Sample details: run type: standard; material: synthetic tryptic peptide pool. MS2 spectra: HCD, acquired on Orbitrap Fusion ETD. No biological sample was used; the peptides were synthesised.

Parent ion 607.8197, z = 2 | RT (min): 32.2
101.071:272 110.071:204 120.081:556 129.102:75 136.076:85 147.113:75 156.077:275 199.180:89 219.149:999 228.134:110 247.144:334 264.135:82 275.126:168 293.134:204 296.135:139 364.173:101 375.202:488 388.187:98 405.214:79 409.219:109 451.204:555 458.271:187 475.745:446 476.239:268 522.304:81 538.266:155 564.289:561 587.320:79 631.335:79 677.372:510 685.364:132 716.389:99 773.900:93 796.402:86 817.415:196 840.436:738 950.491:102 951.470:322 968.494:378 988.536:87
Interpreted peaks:
y1 +H: 156.08
y2 +H: 293.13
y3 +A: 364.17
y4 +S: 451.20
y5 +I: 564.29
y6 +L: 677.37
y7 +Y: 840.44
y8 +Q: 968.49
b2 +FV: 247.14
b3 +Q: 375.20
b4 +Y: 538.27
y2-H2O: 275.13
y8-H2O: 950.49
y8-NH3: 951.47
y8-H2O++: 475.75
y8-NH3++: 476.24
a2: 219.15
internal VQ: 228.13
internal SAH: 296.14
internal QYL: 405.21
internal ISAH: 409.22
Imm-Q: 101.07
Imm-H: 110.07
Imm-F: 120.08
Imm-Y: 136.08
Peptide: FVQYLISAHH
Certainty: 99%
PTMs: none | Chemical formula: C58H83N15O14 | Theoretical neutral mass: 1213.6244 Da | Cleavages seen: 8 of 9 | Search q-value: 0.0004 | Measured neutral mass: 1213.625 Da | Specificity: one end was not made by the enzyme